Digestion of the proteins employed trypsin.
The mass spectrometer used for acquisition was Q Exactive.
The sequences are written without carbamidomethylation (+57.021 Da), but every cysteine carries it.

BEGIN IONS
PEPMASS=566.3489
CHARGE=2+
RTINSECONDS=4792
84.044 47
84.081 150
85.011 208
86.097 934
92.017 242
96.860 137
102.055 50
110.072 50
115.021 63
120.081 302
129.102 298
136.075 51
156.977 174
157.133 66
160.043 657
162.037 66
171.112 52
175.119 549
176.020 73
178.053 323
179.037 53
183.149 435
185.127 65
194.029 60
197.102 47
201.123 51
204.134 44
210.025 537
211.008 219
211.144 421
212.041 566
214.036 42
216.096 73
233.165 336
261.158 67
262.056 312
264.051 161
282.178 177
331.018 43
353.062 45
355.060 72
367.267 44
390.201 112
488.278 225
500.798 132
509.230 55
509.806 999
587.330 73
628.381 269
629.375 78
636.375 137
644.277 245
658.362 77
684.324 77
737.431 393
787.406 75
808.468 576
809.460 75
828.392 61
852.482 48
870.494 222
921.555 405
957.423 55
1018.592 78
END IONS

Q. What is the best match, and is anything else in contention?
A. LPLATSFVKR, 0.99

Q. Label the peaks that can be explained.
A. y1 175.119; y6 737.431; y7 808.468; y8 921.555; y9²⁺ 509.806; b2 211.144; y9-H2O²⁺ 500.798; a2 183.149; internal LA-CO 157.133; internal LA 185.127; imm. K-NH3 84.081; imm. L/I 86.097; imm. F 120.081

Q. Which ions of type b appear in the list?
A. b2.

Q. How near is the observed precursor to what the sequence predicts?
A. The expected m/z is 566.3479, making the error +1.8 ppm.

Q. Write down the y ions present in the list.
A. y1, y6, y7, y8 and y9.

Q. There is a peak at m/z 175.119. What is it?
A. That peak, m/z 175.119, is y1: the last residue (R), charge 1+.